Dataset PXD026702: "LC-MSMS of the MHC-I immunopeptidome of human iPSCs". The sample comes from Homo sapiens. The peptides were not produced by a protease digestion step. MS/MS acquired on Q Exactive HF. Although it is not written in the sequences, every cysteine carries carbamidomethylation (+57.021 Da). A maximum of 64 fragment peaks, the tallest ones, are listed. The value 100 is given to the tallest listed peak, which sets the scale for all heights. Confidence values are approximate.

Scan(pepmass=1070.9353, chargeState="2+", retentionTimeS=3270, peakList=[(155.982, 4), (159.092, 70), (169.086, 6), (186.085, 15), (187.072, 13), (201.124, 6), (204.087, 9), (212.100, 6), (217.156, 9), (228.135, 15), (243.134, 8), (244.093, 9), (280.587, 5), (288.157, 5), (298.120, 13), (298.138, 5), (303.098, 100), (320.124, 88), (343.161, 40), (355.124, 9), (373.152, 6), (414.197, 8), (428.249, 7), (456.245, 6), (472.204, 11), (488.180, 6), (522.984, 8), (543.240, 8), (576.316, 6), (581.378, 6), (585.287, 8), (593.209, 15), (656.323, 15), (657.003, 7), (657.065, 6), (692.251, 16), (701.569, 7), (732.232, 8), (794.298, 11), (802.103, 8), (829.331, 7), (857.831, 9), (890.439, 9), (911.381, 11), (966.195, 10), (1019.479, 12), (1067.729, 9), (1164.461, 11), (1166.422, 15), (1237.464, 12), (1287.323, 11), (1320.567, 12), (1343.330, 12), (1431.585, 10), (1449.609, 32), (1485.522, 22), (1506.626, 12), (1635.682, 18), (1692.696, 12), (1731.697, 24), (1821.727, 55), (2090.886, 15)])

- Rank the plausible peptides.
  LNDLEAPHEDDAEGEGEWD
Assignment confidence: very strong, 99%

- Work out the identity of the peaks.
    159.092 Imm-W
  187.072 internal DA
  228.135 b2
  243.134 internal LE
  244.093 internal GEG
  298.138 internal EAP
  320.124 y2
  343.161 b3
  373.152 internal GEW
  428.249 a4
  456.245 b4
  472.204 internal NDLE
  488.180 y4-H2O
  585.287 b5
  656.323 b6
  692.251 y6
  890.439 b8
  911.381 b17(2+)
  1019.479 b9
  1320.567 b12
  1431.585 b13-H2O
  1449.609 b13
  1485.522 y13
  1506.626 b14
  1635.682 b15
  1692.696 b16
  1821.727 b17